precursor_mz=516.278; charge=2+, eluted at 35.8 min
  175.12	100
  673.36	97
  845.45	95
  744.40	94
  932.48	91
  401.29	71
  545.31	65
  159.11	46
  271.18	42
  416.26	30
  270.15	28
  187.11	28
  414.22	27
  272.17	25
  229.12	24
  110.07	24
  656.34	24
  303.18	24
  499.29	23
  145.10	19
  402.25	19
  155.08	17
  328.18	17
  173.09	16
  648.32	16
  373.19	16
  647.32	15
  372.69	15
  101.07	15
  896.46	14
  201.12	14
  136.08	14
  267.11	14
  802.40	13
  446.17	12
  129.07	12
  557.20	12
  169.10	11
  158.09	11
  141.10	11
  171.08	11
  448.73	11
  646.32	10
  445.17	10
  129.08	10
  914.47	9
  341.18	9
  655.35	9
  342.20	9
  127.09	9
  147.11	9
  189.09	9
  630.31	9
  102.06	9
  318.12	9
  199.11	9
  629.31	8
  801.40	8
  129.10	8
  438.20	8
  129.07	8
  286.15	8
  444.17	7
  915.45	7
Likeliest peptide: VSTAQEIQR
Conf.: very strong, 99%
Alternative assignments: -
Calculated monoisotopic mass: 1030.5407 Da
Share of listed intensity explained: 63%
Backbone bonds with an ion: 8 of 8
From protein: tRNA (cytidine(32)/guanosine(34)-2'-O)-methyltransferase (FTSJ1, A0A8V0X797)
Residues the ladder does not order: none
Fragment matches:
y1: 175.12
y5: 673.36
y7: 845.45
y6: 744.40
y8: 932.48
y4: 545.31
a2: 159.11
y3: 416.26
b3-H2O: 270.15
b2: 187.11
y7-H2O^2+: 414.22
y5-NH3: 656.34
y2: 303.18
internal TA-CO: 145.10
internal TA-H2O: 155.08
y5-H2O^2+: 328.18
internal TA: 173.09
imm Q: 101.07
b2-H2O: 169.10
y1-NH3: 158.09
internal ST-H2O: 171.08
y8-H2O: 914.47
b4-H2O: 341.18
y5-H2O: 655.35
internal ST: 189.09
imm E: 102.06
y2-NH3: 286.15
y8-NH3: 915.45

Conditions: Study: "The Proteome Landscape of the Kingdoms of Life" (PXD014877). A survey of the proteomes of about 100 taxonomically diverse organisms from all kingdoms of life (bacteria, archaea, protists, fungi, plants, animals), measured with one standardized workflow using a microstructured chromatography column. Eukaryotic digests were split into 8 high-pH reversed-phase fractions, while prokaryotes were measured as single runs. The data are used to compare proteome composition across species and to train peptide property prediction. Conditions of this sample: organism: Gallus gallus; fraction: high-pH fraction 7. Protease: trypsin. Tandem mass spectra were obtained on Q Exactive by means of HCD fragmentation.